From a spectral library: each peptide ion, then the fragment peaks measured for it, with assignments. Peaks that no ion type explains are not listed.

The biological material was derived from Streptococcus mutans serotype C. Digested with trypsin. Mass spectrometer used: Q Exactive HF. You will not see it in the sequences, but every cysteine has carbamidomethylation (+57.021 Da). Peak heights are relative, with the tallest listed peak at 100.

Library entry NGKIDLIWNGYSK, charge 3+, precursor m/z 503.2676
129.102	53	y(1)-H2O+
130.087	14	y(1)-NH3+
136.076	29	imm(Y)
147.113	24	y(1)+
159.091	100	imm(W)
186.123	6	internal GK
201.124	41	internal ID-CO
229.117	6	internal ID
234.145	39	y(2)+
282.155	6	b(3)-H2O+
283.139	16	b(3)-NH3+
301.127	6	internal WN
335.134	7	internal NGY
342.202	6	internal IDL
358.150	9	internal WNG
395.239	5	b(4)-H2O+
397.211	6	y(3)+
413.250	16	b(4)+
454.228	33	y(4)+
511.251	16	b(5)-NH3+
528.277	34	b(5)+
551.246	5	y(5)-NH3+
568.269	45	y(5)+
624.334	9	b(6)-NH3+
641.361	65	b(6)+
Confidence: high

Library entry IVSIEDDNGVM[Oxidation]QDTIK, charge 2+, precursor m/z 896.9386
129.102	10	y(1)-H2O+
147.112	10	y(1)+
185.165	100	a(2)+
213.159	63	b(2)+
282.180	73	b(3)-H2O+
300.192	45	b(3)+
476.272	16	y(4)+
604.330	14	y(5)+
687.364	12	y(6)-CH4SO+
751.364	18	y(6)+
907.448	12	y(8)+
1251.546	19	y(11)+
1380.604	30	y(12)+
Confidence: high

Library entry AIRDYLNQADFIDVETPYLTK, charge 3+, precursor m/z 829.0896
229.117	4	internal ID
233.128	12	internal PY-CO
235.107	6	internal DF-CO
243.108	10	internal NQ
248.160	13	y(2)+
261.122	20	internal PY
263.102	11	internal DF
341.228	4	b(3)+
361.245	13	y(3)+
374.206	12	internal PYL
376.186	10	internal DFI
423.726	4	b(7)++
429.172	6	internal NQAD
456.257	13	b(4)+
475.254	6	internal FIDV
487.756	13	b(8)++
523.270	4	b(9)++
572.271	13	b(10)-NH3++
580.783	5	b(10)++
581.281	6	b(10)++ M+1
591.324	4	a(5)+
619.322	19	b(5)+
621.359	66	y(5)+
704.399	18	y(6)-H2O+
722.407	36	y(6)+
732.403	49	b(6)+
833.439	6	y(7)-H2O+
846.444	35	b(7)+
851.448	38	y(7)+
946.502	5	a(8)+
950.520	30	y(8)+
974.508	22	b(8)+
1047.530	6	y(9)-H2O+
1065.544	85	y(9)+
1143.532	12	b(10)-NH3+
1160.566	100	b(10)+
1178.625	21	y(10)+
1307.636	36	b(11)+
1440.720	5	y(12)+
1535.733	11	b(13)+
Confidence: high